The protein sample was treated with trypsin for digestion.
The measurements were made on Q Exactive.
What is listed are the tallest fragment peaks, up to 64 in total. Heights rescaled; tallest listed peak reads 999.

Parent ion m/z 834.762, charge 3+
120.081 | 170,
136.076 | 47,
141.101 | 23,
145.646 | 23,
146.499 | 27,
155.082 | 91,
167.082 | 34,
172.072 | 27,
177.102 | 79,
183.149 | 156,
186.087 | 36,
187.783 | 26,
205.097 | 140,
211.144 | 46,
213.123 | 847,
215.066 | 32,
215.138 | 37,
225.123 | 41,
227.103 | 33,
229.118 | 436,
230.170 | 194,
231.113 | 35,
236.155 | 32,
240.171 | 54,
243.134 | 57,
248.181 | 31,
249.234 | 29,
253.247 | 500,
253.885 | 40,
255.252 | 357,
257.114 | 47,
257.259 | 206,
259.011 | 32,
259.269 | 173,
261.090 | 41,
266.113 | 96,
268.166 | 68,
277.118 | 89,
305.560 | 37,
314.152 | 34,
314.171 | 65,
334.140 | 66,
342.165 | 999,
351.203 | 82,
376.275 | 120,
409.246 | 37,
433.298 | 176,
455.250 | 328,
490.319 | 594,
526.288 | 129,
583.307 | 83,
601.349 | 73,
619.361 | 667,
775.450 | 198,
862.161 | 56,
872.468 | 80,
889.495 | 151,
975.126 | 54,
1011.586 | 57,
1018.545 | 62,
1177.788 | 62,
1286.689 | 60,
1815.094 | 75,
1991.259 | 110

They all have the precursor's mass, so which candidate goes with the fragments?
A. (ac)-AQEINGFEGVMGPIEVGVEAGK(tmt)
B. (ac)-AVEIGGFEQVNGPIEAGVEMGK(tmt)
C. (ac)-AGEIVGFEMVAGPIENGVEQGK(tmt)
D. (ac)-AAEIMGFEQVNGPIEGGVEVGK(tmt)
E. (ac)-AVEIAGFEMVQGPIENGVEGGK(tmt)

Result: E, (ac)-AVEIAGFEMVQGPIENGVEGGK(tmt). Matched b and y ion counts: 2 for A, 5 for B, 2 for C, 3 for D and 12 for E.

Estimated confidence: confident, 99%
Fragment ions:
Imm-F	120.08
GP internal	155.08
NG internal	172.07
GF-CO internal	177.10
PI-CO internal	183.15
QG internal	186.09
GF internal	205.10
PI internal	211.14
b2	213.12
EI-CO internal	215.14
EI-H2O internal	225.12
VE internal	229.12
whole tag	230.17
EI internal	243.13
EM internal	261.09
GPI internal	268.17
FE internal	277.12
a3	314.17
GFE internal	334.14
b3	342.17
y5-NH3++	351.20
y1	376.28
y2	433.30
b4	455.25
y3	490.32
b5	526.29
b6	583.31
y4-H2O	601.35
y4	619.36
y6	775.45
y7-NH3	872.47
y7	889.50
y8	1018.55